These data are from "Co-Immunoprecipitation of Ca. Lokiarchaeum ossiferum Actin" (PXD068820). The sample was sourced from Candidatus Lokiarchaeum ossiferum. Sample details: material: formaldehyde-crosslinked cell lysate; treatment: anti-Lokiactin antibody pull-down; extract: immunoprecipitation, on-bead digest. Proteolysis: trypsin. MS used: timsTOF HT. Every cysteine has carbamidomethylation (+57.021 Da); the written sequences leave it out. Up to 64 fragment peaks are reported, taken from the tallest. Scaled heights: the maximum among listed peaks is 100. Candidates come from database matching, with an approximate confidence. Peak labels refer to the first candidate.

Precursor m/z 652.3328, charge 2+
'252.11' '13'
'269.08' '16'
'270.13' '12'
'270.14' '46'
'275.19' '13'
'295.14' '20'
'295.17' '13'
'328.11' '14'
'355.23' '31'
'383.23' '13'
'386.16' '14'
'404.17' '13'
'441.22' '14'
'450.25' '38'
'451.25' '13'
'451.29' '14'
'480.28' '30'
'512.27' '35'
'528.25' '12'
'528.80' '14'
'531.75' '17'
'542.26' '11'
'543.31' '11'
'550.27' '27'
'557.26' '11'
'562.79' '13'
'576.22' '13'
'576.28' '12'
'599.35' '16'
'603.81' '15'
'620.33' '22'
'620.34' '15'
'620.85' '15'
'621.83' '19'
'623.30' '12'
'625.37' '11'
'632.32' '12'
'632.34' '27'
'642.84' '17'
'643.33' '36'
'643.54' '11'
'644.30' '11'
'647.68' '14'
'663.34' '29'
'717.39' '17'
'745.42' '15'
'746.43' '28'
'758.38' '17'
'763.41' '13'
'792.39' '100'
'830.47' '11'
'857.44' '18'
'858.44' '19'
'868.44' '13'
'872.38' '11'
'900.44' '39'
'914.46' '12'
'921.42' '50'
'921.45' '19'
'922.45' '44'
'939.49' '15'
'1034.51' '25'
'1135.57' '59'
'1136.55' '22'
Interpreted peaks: y5+ = 550.27, y6+ = 663.34, y7+ = 792.39, y8+ = 921.42, y9+ = 1034.51, y10+ = 1135.57, y11++ = 603.81, b3+ = 270.14, b4+ = 383.23, b5+ = 512.27, b8+ = 868.44, b9+ = 939.49, y6-CH4SO+ = 599.35, y8-CH4SO+ = 857.44, b6-H2O+ = 623.30, b9-NH3+ = 922.45, a4+ = 355.23, parent-CH4SO++ = 620.33, parent-H2O++ = 643.33, y8-CH4SO+ iso1 = 858.44
Peptide: PATIEEINAAM(+15.99)K
Chance of being right: 0.99
Mass error: +1.6 ppm
Share of listed intensity explained: 47%
Protein: glyceraldehyde-3-phosphate dehydrogenase (NAD(P)(+)) (phosphorylating) (NEF87_004364, A0ABY6HZS9)
Protein positions: 253-264
Observed mass: 1302.651 Da